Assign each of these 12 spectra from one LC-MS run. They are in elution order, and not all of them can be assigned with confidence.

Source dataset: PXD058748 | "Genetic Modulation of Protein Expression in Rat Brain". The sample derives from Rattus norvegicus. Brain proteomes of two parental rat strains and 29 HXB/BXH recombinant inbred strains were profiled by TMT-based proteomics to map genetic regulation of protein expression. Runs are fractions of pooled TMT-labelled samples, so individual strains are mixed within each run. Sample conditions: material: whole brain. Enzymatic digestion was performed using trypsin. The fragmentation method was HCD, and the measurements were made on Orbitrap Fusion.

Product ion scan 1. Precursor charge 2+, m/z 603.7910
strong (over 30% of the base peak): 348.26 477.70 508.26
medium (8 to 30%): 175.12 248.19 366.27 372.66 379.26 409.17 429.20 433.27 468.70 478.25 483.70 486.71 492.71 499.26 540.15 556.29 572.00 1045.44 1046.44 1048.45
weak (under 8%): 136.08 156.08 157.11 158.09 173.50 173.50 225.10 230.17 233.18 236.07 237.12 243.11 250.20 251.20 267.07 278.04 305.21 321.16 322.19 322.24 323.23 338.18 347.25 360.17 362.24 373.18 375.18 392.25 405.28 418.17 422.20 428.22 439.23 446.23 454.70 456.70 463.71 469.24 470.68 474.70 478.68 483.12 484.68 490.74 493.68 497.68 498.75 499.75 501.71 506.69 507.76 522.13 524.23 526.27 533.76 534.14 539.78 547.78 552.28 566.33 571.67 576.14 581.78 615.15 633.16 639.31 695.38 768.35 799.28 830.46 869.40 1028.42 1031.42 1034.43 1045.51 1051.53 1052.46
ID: (tmtpro)-SC(cam)SETYR 90%
Explained intensity: 7%
Peak assignments:
immonium Y 136.08
y1-H2O 157.11
y1-NH3 158.09
y1 175.12
whole tag 305.21
y2-NH3 321.16
y2 338.18
b1 392.25
y3-NH3 422.20
y3 439.23
b2 552.28
b3 639.31
b4 768.35
b5 869.40

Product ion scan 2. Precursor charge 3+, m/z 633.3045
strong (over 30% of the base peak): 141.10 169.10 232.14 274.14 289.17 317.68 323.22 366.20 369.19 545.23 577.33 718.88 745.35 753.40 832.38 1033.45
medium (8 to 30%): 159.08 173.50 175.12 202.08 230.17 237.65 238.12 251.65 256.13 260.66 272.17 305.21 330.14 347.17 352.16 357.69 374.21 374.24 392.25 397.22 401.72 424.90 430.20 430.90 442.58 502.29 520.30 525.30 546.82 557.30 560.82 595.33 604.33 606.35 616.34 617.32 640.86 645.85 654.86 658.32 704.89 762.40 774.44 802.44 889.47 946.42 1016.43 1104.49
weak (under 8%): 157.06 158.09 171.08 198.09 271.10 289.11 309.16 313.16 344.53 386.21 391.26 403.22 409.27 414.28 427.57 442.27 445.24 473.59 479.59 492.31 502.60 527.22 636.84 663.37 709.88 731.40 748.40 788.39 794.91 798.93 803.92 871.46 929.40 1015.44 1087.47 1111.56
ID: (tmtpro)-SQGGPASNSSLDM(ox)NGR 99%
Explained intensity: 18%; Species: Rattus norvegicus
Peak assignments:
y1-NH3 158.09
y1 175.12
y2 232.14
whole tag 305.21
y6-H2O 2+ 352.16
b1 392.25
a2 492.31
b2-H2O 502.29
b2 520.30
b3 577.33
b4-H2O 616.34
b4-NH3 617.32
b5 731.40
a6 774.44
b6 802.44
b7-H2O 871.46
b7 889.47

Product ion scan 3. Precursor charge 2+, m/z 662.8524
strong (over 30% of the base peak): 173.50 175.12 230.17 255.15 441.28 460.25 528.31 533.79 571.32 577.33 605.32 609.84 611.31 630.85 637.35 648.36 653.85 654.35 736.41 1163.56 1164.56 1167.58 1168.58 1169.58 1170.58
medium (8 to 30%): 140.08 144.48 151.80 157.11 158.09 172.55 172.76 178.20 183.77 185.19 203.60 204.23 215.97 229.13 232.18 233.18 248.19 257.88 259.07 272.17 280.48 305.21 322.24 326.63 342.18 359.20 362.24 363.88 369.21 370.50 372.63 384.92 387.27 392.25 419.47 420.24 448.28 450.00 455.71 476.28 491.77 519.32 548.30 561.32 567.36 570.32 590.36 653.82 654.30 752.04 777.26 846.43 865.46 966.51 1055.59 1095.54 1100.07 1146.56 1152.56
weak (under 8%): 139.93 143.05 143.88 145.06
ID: (tmtpro)-SSSAVETSPR 95%
Explained intensity: 22%
Peak assignments:
y1-H2O 157.11
y1-NH3 158.09
y1 175.12
y2-NH3 255.15
y2 272.17
whole tag 305.21
y3-NH3 342.18
y3 359.20
b1 392.25
y4 460.25
b3-H2O 548.30
b4 637.35
p-H2O 2+ 653.85
p-H2O 2+ 13C 654.35
b5 736.41
y8 846.43
b6 865.46
b7 966.51

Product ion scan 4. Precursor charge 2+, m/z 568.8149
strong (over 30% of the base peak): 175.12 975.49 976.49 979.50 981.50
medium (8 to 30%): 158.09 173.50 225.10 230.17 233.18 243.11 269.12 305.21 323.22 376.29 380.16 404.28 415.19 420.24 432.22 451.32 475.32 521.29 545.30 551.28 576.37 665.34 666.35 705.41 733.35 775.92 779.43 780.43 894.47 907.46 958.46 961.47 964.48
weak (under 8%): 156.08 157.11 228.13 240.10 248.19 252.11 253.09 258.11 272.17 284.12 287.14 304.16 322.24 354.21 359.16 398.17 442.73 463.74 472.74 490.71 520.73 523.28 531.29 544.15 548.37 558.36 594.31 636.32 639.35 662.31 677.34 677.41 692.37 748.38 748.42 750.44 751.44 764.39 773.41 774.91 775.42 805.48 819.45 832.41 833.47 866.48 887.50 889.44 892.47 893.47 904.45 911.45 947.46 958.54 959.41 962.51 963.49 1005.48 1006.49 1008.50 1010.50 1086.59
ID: (tmtpro)-GITEQER 30%
Peak assignments:
y1-H2O 157.11
y1-NH3 158.09
y1 175.12
y2-NH3 287.14
y2 304.16
whole tag 305.21
y3-NH3 415.19
y3 432.22
b2 475.32
a3 548.37
b3-H2O 558.36
b3 576.37
y5 662.31
a4 677.41
b4 705.41
a5 805.48
b5 833.47
b6 962.51

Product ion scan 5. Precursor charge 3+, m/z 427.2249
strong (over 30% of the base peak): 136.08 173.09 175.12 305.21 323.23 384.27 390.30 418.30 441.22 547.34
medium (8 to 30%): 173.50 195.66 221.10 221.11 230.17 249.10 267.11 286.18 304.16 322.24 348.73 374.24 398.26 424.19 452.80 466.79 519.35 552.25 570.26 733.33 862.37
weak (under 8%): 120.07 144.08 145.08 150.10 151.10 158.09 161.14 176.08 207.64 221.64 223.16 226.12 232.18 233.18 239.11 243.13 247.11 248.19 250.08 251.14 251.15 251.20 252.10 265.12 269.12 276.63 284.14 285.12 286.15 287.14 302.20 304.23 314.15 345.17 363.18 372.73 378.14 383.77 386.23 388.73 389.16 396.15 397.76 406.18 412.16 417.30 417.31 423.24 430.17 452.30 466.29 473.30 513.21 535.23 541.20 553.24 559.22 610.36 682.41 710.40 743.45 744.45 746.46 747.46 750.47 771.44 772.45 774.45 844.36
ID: (tmtpro)-LEYEHER 65%
Peak assignments:
immonium Y 136.08
y1-NH3 158.09
y1 175.12
y3 2+ 221.11
int EH-CO 239.11
int EH-H2O 249.10
int EH 267.11
y4-H2O 2+ 276.63
y2-H2O 286.15
y2-NH3 287.14
y2 304.16
whole tag 305.21
int EHE-H2O 378.14
a1 390.30
int EHE 396.15
int YEH-H2O 412.16
b1 418.30
y3-NH3 424.19
int YEH 430.17
y3 441.22
a2 519.35
b2 547.34
y4-H2O 552.25
y4-NH3 553.24
int EYEH 559.22
y4 570.26
a3 682.41
b3 710.40
y5 733.33
y6-H2O 844.36
y6 862.37

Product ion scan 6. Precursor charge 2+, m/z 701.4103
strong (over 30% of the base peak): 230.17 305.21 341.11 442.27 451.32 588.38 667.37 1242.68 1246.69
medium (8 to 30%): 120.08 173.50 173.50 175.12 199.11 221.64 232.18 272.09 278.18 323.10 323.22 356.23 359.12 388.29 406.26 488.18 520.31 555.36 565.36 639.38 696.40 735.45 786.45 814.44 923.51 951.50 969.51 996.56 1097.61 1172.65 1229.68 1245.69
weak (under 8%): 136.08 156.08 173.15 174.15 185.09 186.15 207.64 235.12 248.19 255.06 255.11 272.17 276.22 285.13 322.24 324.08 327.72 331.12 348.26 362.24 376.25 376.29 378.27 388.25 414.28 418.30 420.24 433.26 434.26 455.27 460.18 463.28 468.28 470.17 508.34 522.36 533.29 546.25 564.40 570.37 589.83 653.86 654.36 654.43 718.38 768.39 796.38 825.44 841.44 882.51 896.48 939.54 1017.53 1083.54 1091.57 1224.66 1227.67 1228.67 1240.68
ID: (tmtpro)-ASFGFHK(tmtpro) 25%; or (tmtpro)-ASGFFHK(tmtpro) 5%
Peak assignments, taking the likeliest candidate:
immonium F 120.08
whole tag 305.21
a1 348.26
b1 376.25
y1 451.32
b2 463.28
y2-H2O 570.37
y2 588.38
a4 639.38
b4 667.37
y3 735.45
a5 786.45
b5 814.44
a6 923.51
y5 939.54
b6 951.50

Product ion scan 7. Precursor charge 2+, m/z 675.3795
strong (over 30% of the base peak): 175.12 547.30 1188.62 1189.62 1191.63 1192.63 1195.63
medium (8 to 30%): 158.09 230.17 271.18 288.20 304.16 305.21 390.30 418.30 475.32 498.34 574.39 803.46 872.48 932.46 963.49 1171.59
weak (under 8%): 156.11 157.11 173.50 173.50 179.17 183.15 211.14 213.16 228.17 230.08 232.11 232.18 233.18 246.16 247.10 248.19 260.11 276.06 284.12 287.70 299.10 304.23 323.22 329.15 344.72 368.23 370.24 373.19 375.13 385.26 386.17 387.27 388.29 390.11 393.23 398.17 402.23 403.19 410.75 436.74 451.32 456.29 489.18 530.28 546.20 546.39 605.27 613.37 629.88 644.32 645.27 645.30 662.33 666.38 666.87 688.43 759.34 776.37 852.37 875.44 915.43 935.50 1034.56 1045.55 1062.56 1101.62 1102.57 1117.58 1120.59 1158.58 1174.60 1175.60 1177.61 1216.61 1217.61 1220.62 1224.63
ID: (tmtpro)-LGVNDC(cam)VLR 99%
Explained intensity: 50%; Species: Rattus norvegicus
Peak assignments:
y1-H2O 157.11
y1-NH3 158.09
y1 175.12
int VL 213.16
int ND 230.08
int C(cam)V-CO 232.11
int C(cam)V 260.11
y2-NH3 271.18
int DC(cam) 276.06
y2 288.20
whole tag 305.21
int VND 329.15
y3-NH3 370.24
int C(cam)VL 373.19
int DC(cam)V 375.13
int GVND 386.17
y3 387.27
int NDC(cam) 390.11
a1 390.30
b1 418.30
b2 475.32
int VNDC(cam) 489.18
y4-NH3 530.28
a3 546.39
y4 547.30
b3 574.39
y5-H2O 644.32
y5-NH3 645.30
y5 662.33
p-H2O 2+ 666.38
p-NH3 2+ 666.87
b4 688.43
y6-NH3 759.34
y6 776.37
b5 803.46
y7 875.44
y8-NH3 915.43
y8 932.46
a6 935.50
b6 963.49
a7 1034.56
b7 1062.56

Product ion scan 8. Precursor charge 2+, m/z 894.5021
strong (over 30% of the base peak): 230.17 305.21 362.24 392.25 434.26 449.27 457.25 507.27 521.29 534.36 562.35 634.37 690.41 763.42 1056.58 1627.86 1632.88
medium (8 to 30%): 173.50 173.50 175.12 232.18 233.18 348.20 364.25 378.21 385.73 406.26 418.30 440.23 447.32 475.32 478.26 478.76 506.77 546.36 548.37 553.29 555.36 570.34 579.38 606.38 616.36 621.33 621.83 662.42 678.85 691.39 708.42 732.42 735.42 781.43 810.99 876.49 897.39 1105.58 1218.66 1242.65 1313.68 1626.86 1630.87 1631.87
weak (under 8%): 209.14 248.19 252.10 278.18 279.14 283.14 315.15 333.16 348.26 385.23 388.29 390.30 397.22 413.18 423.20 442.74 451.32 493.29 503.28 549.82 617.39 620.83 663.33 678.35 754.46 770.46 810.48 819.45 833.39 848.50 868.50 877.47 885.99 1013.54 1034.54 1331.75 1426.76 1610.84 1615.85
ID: (tmtpro)-GIAADSTNALLPANR 99%
Explained intensity: 25%; Species: Rattus norvegicus
Peak assignments:
y1 175.12
int PAN 283.14
whole tag 305.21
b1 362.24
y4-NH3 440.23
a2 447.32
y4 457.25
b2 475.32
b3 546.36
y5 570.34
b4 617.39
y12 2+ 621.83
b5 732.42
y7 754.46
b6 819.45
y8 868.50
p-NH3 2+ 885.99
b8 1034.54
y10 1056.58
b9 1105.58
b10 1218.66
y12 1242.65
y13 1313.68
b11 1331.75
y14 1426.76

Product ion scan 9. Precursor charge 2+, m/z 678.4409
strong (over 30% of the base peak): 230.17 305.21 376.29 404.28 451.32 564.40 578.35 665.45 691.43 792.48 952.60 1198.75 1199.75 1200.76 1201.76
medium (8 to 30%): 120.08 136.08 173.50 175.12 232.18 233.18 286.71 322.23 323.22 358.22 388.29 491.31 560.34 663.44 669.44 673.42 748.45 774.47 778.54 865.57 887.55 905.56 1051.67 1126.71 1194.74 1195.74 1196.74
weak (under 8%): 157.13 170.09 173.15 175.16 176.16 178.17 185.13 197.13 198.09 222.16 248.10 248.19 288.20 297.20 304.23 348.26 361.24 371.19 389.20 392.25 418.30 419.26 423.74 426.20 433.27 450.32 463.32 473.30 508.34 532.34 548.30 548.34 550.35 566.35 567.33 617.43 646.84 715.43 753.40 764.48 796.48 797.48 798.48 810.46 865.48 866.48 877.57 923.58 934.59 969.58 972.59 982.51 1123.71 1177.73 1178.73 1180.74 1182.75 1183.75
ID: (tmtpro)-VSSLTLK(tmtpro) 99%
Explained intensity: 51%; Species: Rattus norvegicus
Peak assignments:
whole tag 305.21
a1 376.29
int SSLT 389.20
b1 404.28
y1 451.32
a2 463.32
b2-H2O 473.30
b2 491.31
a3 550.35
b3-H2O 560.34
y2 564.40
b3 578.35
a4 663.44
y3 665.45
p-H2O 2+ 669.44
b4-H2O 673.42
b4 691.43
a5 764.48
b5-H2O 774.47
y4 778.54
b5 792.48
y5 865.57
a6 877.57
b6-H2O 887.55
b6 905.56
y6-H2O 934.59
y6 952.60

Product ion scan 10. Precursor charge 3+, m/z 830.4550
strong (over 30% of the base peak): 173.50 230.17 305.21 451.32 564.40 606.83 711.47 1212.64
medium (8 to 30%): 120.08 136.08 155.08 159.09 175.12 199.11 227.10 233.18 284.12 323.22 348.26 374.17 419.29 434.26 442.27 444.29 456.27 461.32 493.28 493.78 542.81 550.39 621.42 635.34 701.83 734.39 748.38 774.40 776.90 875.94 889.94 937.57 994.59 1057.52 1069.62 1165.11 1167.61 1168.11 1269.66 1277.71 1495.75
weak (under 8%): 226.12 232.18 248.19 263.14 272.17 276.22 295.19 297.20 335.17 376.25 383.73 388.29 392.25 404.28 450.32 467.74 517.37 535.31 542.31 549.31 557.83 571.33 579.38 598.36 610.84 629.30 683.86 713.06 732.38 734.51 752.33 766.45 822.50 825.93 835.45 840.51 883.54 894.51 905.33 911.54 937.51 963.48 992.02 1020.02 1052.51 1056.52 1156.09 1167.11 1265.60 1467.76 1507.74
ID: (tmtpro)-RPGPAQWDGPEGPEFLK(tmtpro) 99%
Explained intensity: 55%; Species: Rattus norvegicus
Peak assignments:
immonium F 120.08
int PG 155.08
immonium W 159.09
int PE-CO 199.11
int GPA 226.12
int PE 227.10
int GPE 284.12
whole tag 305.21
int PEF 374.17
b5-NH3 2+ 383.73
b5 2+ 392.25
y1 451.32
b6 2+ 456.27
b1 461.32
b7 2+ 549.31
y2 564.40
b3-NH3 598.36
b8 2+ 606.83
y8 2+ 610.84
b9 2+ 635.34
b10 2+ 683.86
y3 711.47
b11 2+ 748.38
b5-NH3 766.45
b12 2+ 776.90
y4-H2O 822.50
y4 840.51
a6 883.54
b14 2+ 889.94
b6-NH3 894.51
b6 911.54
y5 937.57
b15 2+ 963.48
y6 994.59
b16 2+ 1020.02
b8 1212.64
b9 1269.66
y9 1277.71
a11 1467.76
b11 1495.75

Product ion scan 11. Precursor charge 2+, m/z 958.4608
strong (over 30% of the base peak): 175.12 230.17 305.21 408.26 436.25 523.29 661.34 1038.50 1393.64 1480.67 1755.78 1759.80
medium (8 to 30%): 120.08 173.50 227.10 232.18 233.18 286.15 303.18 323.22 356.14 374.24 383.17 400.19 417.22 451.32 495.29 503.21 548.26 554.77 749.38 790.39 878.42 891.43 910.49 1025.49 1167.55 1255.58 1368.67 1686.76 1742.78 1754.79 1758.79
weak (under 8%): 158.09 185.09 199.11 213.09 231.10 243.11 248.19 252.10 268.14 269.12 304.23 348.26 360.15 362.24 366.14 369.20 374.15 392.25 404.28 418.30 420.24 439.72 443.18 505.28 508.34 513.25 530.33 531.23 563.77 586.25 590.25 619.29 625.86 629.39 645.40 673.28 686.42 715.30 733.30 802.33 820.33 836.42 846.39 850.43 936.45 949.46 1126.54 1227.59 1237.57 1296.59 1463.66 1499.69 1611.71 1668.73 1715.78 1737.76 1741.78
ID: (tmtpro)-MSPEEFTEIMNQR 99%
Explained intensity: 61%; Species: Rattus norvegicus
Peak assignments:
immonium F 120.08
y1-NH3 158.09
y1 175.12
int SP 185.09
int PE-CO 199.11
int TE-H2O 213.09
int PE 227.10
int TE 231.10
int NQ 243.11
y2-NH3 286.15
y2 303.18
whole tag 305.21
int PEE 356.14
int MNQ 374.15
y3-NH3 400.19
a1 408.26
y3 417.22
b1 436.25
int SPEE 443.18
a2 495.29
int PEEF 503.21
b2-H2O 505.28
b2 523.29
y4-NH3 531.23
y4 548.26
y5 661.34
int PEEFTE 733.30
b4 749.38
y6 790.39
a5 850.43
b5 878.42
y7 891.43
p-H2O 2+ 949.46
b6 1025.49
y8 1038.50
b7 1126.54
y9 1167.55
a8 1227.59
b8-H2O 1237.57
b8 1255.58
y10 1296.59
b9 1368.67
y11 1393.64
y12 1480.67
b10 1499.69

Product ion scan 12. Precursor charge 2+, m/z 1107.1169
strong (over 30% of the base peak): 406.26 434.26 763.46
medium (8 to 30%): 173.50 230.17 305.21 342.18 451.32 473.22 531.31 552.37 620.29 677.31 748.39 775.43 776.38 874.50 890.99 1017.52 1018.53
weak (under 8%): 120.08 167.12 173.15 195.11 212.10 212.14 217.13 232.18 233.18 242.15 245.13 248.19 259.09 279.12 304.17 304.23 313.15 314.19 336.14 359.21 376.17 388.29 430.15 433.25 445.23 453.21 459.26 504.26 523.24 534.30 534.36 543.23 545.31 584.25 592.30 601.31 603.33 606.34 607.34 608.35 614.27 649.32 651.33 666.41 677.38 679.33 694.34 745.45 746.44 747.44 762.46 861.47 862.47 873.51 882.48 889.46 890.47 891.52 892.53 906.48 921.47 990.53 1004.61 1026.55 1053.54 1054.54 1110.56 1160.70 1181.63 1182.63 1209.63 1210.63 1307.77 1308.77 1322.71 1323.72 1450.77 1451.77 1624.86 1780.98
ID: (tmtpro)-EPPFMFGVLQPNTK(tmtpro) 99%
Explained intensity: 67%
Peak assignments:
immonium F 120.08
int PP-CO 167.12
int PP 195.11
int PN 212.10
int PF-CO 217.13
int LQ 242.15
int PF 245.13
int FM 279.12
int FGV 304.17
whole tag 305.21
int PNT 313.15
int MFG 336.14
int PPF 342.18
int PFM 376.17
a1 406.26
b1 434.26
y1 451.32
int PPFM 473.22
int PFMF 523.24
b2 531.31
y2-H2O 534.36
y2 552.37
int PPFMF 620.29
y3 666.41
int PPFMFG 677.31
int PFMFGV 679.33
y4-H2O 745.45
y4-NH3 746.44
a4 747.44
y4 763.46
b4 775.43
y5-H2O 873.51
y5-NH3 874.50
y5 891.52
b5 906.48
y6 1004.61
b6 1053.54
b6 13C 1054.54
b7 1110.56
y8 1160.70
a8 1181.63
a8 13C 1182.63
b8 1209.63
y9 1307.77
y9 13C 1308.77
b9 1322.71
b9 13C 1323.72
b10 1450.77